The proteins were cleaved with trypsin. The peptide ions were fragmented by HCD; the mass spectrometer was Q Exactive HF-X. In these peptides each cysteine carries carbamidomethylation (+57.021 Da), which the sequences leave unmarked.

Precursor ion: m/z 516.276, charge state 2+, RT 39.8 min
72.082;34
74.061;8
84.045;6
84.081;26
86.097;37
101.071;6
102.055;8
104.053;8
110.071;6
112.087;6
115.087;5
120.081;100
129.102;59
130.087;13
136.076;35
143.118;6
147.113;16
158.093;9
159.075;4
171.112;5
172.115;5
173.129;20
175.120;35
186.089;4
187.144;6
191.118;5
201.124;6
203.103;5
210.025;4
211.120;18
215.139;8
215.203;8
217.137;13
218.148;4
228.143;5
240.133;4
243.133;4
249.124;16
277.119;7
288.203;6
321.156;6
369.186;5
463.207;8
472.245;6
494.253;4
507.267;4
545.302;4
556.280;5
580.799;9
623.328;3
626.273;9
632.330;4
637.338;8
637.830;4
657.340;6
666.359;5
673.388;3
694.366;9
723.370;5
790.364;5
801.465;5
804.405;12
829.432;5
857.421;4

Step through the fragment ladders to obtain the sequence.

For the precursor at m/z 516.276 in charge state 2+, the neutral mass is 1030.537 Da.

y series, read from the C-terminus, beginning at water plus a proton (19.018):
y1 175.120: +156.102 = R
y ion 556.280: +381.160 = an unassigned stretch
y ion 657.340: +101.060 = T
y ion 804.405: +147.065 = F
What remains between the final y ion and the whole peptide (MH+)? 227.14 = a gap that could be A + R, or L/I + N, or Q + V

Reading from the N-terminal end, the b series starts at a proton (1.007):
b2 228.143: +227.136 = a gap that could be A + R, or L/I + N, or Q + V
b ion 623.328: +395.185 = an unassigned stretch
b ion 694.366: +71.038 = A
b ion 857.421: +163.055 = Y
Going from the last b ion to the whole peptide (MH+ minus water): 156.11 = R

b 623.328 plus y 556.280 differs from the neutral mass plus two protons by 147.06 = F

Partial sequence: [gap 227.136]FTFAYR.

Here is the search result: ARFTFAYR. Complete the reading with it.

AR weighs 227.138, for the gap of 227.136.
Its calculated mass is 1030.535 Da, and the precursor gives 1030.537.

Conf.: 99%
Matched peaks:
T immonium 74.06
R-NH3 immonium 112.09
F immonium 120.08
Y immonium 136.08
y1-NH3 158.09
y1 175.12
b2-NH3 211.12
b2 228.14
y2-NH3 321.16
y7-NH3(2+) 472.25
precursor-H2O(2+) 507.27
y4 556.28
b5 623.33
y5 657.34
b6 694.37
y6 804.41
a7 829.43
b7 857.42